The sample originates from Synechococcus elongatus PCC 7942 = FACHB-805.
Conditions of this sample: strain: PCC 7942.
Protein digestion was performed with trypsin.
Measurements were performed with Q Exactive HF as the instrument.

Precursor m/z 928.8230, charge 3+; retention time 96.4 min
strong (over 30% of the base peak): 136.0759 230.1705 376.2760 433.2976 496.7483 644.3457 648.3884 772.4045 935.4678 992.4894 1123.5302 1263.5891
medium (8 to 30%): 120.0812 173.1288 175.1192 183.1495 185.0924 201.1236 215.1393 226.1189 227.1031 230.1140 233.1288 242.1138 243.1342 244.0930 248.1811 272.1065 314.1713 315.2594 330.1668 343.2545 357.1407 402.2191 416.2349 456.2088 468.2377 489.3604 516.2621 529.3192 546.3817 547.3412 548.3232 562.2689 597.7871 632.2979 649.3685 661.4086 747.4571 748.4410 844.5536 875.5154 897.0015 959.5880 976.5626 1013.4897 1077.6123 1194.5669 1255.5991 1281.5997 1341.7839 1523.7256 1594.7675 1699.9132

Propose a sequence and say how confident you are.
(+229.16)-ADLDQYGMASIEAITTQVTNGK(+229.16)
Probability: 0.99

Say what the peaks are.
intact tag 230.1705 | b7 992.4894 | y1 376.2760 | y2 433.2976 | y4 648.3884 | b5 772.4045 | immonium Y 136.0759 | b4 644.3457 | b10-H2O 1263.5891 | b6 935.4678 | b8 1123.5302 | y5 747.4571 | b9 1194.5669 | y3 547.3412 | b10 1281.5997 | internal SI 201.1236 | internal SI-CO 173.1288 | y8 1077.6123 | y7 976.5626 | b2 416.2349 | internal IE 243.1342 | internal DQ 244.0930 | internal TQ 230.1140 | y6 875.5154 | internal SIE 330.1668 | internal IT 215.1393 | b3 529.3192 | internal IEA 314.1713 | b13 1594.7675 | b12 1523.7256

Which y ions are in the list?
y1, y2, y3, y4, y5, y6, y7 and y8.